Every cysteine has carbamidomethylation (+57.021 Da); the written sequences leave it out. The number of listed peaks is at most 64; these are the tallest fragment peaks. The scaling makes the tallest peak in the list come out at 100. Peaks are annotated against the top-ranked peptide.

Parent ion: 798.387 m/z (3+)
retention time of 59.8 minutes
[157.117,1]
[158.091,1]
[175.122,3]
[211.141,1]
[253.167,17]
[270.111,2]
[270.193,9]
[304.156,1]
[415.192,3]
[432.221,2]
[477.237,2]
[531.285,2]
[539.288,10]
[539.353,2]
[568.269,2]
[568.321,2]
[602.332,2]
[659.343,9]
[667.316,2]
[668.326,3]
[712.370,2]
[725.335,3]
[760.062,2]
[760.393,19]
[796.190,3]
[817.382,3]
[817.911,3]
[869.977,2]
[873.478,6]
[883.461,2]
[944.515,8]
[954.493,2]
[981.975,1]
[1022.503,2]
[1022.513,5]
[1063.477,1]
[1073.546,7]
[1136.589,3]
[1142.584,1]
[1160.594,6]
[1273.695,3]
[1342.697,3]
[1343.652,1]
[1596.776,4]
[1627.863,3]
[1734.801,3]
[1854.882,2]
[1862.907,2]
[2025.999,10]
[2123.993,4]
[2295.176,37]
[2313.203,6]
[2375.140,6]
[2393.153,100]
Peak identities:
m/z 2393.153: precursor
m/z 760.393: y7
m/z 253.167: b2-NH3
m/z 539.288: b5
m/z 2025.999: y19-H3PO4
m/z 659.343: y6
m/z 270.193: b2
m/z 944.515: y9
m/z 1073.546: y10
m/z 873.478: y8
m/z 1160.594: y11
m/z 2123.993: y19
m/z 1596.776: y14
m/z 817.382: b14^2
m/z 668.326: b6
m/z 1627.863: y15-H3PO4
m/z 1734.801: b15
m/z 725.335: b12^2
m/z 1273.695: y12
m/z 415.192: y3-NH3
m/z 1342.697: y13-H3PO4
m/z 175.122: y1
m/z 477.237: b8^2
m/z 1022.503: b9-H3PO4
m/z 432.221: y3
m/z 602.332: y5
m/z 531.285: y4
m/z 1854.882: y16
m/z 1142.584: y11-H2O
m/z 158.091: y1-NH3
m/z 304.156: y2
Plausible peptides:
* LRPGDEERS(ph)LSEAITGAVQER, good
* LRPGDEERSLS(ph)EAITGAVQER, speculative
PTMs: phosphorylation on S9; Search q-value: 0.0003; Precursor neutral mass: 2392.139 Da

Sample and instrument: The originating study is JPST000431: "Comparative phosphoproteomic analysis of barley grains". Experimental condition: organism: Hordeum vulgare; material: seed embryo; extract: phosphopeptide enrichment (HAMMOC). Protease used: trypsin. MS instrument: TripleTOF 5600.